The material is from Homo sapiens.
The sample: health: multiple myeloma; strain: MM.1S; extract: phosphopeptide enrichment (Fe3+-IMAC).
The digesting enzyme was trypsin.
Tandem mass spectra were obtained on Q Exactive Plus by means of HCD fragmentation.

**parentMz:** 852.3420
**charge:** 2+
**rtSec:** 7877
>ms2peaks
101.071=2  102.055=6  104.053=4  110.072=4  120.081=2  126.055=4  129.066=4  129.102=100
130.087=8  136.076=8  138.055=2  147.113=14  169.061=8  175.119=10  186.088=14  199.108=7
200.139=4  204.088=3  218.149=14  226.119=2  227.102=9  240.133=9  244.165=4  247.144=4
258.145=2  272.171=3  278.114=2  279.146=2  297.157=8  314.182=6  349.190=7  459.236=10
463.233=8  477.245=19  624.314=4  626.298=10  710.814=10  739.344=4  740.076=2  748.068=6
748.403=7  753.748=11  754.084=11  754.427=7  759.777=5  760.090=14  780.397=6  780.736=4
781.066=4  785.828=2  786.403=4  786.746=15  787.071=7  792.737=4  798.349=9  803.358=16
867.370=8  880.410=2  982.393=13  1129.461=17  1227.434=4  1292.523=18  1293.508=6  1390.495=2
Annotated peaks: 147.113 y1, 218.149 y2, 349.190 y3, 463.233 y4, 626.298 y5, 798.349 y7, 1227.434 y10, 1390.495 y11, 186.088 b2, 314.182 b3, 477.245 b4, 624.314 b5, 739.344 b6, 129.102 y1-H2O, 130.087 y1-NH3, 200.139 y2-H2O, 867.370 y8-H3PO4, 982.393 y9-H3PO4, 1129.461 y10-H3PO4, 1292.523 y11-H3PO4, 710.814 y12-H3PO4 2+, 169.061 b2-NH3, 297.157 b3-NH3, 459.236 b4-H2O, 803.358 precursor-H3PO4 2+, 278.114 internal YN, 101.071 Q immonium, 104.053 M immonium, 120.081 F immonium, 136.076 Y immonium
Suggested sequence: GQKYFDS(+79.97)GDYNMAK (confidence 99%)
Mods: phosphorylation on S7
Elemental formula: C71H103N18O27PS
Theoretical neutral mass: 1702.6698 Da
Precursor error: -0.2 ppm
Explained intensity: 64%
Bonds covered: 11 of 13
Observed mass: 1702.669 Da